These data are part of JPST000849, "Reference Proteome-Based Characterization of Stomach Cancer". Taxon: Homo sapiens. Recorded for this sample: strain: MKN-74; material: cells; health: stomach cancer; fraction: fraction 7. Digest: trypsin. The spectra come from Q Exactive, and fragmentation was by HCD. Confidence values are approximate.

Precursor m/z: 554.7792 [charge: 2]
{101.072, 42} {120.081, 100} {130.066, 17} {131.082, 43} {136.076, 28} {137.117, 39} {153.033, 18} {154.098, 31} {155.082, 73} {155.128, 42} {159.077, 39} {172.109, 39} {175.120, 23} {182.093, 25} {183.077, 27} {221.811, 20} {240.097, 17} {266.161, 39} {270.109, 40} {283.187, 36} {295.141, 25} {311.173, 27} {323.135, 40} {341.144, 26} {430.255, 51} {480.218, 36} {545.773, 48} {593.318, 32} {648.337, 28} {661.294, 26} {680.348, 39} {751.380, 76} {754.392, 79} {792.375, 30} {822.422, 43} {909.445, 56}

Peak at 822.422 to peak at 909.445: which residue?
The spacing of 87.023 matches serine (S), whose residue mass is 87.032.

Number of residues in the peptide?
A total of 10 residues.

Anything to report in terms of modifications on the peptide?
Yes, the peptide has a heavy SILAC label on K10.

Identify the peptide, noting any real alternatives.
  QASAASYFQK(+8) (99%)

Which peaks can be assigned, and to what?
155.128 y1+, 283.187 y2+, 430.255 y3+, 593.318 y4+, 680.348 y5+, 751.380 y6+, 822.422 y7+, 909.445 y8+, 137.117 y1-H2O+, 266.161 y2-NH3+, 182.093 b2-H2O+, 183.077 b2-NH3+, 270.109 b3-NH3+, 341.144 b4-NH3+, 661.294 b7-H2O+, 101.072 a1+, 172.109 a2+, 545.773 prec-H2O++, 131.082 int. AS-CO, 159.077 int. AS, 120.081 immonium F, 136.076 immonium Y

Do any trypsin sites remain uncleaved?
No site was missed.

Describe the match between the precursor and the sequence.
m/z calculated: 554.7793. Resulting error: -0.2 ppm.

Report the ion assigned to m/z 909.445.
m/z 909.445: y8+, the last 8 residues (SAASYFQK), charge 1+.

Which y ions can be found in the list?
y1, y2, y3, y4, y5, y6, y7 and y8.